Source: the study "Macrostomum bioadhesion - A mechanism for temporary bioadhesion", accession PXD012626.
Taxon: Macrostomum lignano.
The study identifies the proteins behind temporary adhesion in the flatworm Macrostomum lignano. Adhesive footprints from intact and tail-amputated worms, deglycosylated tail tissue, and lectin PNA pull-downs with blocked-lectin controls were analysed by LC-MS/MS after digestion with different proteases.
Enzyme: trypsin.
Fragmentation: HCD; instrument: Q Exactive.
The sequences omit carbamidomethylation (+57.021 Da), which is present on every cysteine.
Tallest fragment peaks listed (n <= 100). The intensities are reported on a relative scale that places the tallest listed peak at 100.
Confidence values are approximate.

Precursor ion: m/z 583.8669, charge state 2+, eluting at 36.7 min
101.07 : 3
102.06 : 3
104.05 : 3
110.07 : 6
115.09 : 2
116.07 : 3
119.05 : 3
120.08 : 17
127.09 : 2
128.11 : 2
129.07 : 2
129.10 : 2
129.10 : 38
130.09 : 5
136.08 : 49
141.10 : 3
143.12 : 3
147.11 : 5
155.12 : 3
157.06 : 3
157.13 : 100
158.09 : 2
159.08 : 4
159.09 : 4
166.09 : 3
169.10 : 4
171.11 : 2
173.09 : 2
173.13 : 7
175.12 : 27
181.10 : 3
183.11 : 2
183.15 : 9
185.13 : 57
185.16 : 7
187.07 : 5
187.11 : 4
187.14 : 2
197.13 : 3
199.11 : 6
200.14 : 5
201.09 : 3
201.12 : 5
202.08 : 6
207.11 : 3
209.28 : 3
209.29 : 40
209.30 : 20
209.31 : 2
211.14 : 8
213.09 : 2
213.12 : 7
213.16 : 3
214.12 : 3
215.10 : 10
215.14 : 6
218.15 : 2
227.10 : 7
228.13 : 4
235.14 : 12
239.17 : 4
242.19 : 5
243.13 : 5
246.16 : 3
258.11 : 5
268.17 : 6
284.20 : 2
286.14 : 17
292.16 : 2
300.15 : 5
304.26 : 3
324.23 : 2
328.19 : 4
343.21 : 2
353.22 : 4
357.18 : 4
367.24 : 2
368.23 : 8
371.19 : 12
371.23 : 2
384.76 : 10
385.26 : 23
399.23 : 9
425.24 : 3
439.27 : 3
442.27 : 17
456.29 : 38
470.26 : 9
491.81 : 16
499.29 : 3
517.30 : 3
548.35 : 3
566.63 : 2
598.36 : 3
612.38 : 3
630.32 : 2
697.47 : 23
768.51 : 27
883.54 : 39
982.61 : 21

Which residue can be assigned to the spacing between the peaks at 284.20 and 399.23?
The residue mass of aspartate (D) is 115.03, which matches the gap of 115.03.

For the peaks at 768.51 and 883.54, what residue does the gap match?
Gap of 115.03 observed, consistent with residue mass 115.03 for aspartate (D).

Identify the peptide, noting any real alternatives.
ALVDALKAPLR 0.99

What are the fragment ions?
a2 157.13
b2 185.13
y8 883.54
y4 456.29
y1 175.12
y7 768.51
y3 385.26
y6 697.47
y9 982.61
y8++ 442.27
internal VDA 286.14
y9++ 491.81
internal VD 215.10
y7++ 384.76
internal PL-CO 183.15
b5 470.26
b4 399.23
internal PL 211.14
y3-NH3 368.23
internal LV-CO 185.16
internal KA 200.14
internal DA 187.07
internal LK 242.19
internal DAL 300.15
internal LVD 328.19
internal VD-CO 187.11
internal AP 169.10
internal DA-CO 159.08
y10++ 548.35
y4-NH3 439.27
internal LV 213.16
internal AP-CO 141.10
b3 284.20
a4 371.23
y1-NH3 158.09

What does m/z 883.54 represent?
Peak at m/z 883.54, assigned y8: the last 8 residues (DALKAPLR), charge 1+.

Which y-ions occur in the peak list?
y1, y3, y4, y6, y7, y8, y9 and y10.

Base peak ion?
m/z 157.13 is a2: the first 2 residues (AL), charge 1+, minus CO.

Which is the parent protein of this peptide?
Vitellogenin domain-containing protein (BOX15_Mlig024341g3, A0A267GF58), residues 138 to 148 (shared; other genes: 4).